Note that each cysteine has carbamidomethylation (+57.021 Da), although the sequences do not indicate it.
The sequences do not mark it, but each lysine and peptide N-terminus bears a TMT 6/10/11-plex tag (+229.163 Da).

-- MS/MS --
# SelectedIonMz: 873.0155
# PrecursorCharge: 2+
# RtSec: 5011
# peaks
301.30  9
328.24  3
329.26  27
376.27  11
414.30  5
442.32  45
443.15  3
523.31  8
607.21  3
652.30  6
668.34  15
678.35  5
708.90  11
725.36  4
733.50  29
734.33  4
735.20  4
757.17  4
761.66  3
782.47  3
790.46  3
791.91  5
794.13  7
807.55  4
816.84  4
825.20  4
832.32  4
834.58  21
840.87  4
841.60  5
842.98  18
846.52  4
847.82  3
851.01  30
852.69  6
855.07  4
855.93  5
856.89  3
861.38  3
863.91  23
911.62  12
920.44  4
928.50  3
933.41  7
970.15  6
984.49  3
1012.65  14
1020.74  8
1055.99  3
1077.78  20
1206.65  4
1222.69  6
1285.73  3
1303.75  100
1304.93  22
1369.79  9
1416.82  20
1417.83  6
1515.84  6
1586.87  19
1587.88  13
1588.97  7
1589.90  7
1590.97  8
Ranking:
1) VLPEGGETPLFK: 99%
Formula: C76[13C]8H135N15[15N]2O22; Error: -0.7 ppm; Explained intensity: 67%; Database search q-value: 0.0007; Peptide ends: one end was not made by the enzyme
Labelled peaks: a1 at 301.30, b1 at 329.26, y1 at 376.27, a2 at 414.30, b2 at 442.32, b2 iso1 at 443.15, y2 at 523.31, y10^2+ at 652.30, b4 at 668.34, y11^2+ at 708.90, b5 at 725.36, y4 at 733.50, y4 iso1 at 734.33, b6 at 782.47, y5 at 834.58, precursor-18^2+ at 863.91, b7 at 911.62, b8 at 1012.65, y7 at 1020.74, y8 at 1077.78, y9 at 1206.65, b10 at 1222.69, y10-18 at 1285.73, y10 at 1303.75, y10 iso1 at 1304.93, b11 at 1369.79, y11 at 1416.82, y11 iso1 at 1417.83

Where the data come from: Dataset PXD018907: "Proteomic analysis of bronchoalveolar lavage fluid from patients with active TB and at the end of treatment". Organism: Homo sapiens. Sample details: material: bronchoalveolar lavage fluid supernatant; mixed groups: active TB pretreatment and end of treatment in one TMT set; extract: albumin and IgG depleted, C18 StageTip fractionated peptides; fraction: fraction 6. Enzyme: trypsin. MS/MS on Orbitrap Fusion Lumos, fragmentation by CID. Fragment tolerance: 0.5 m/z.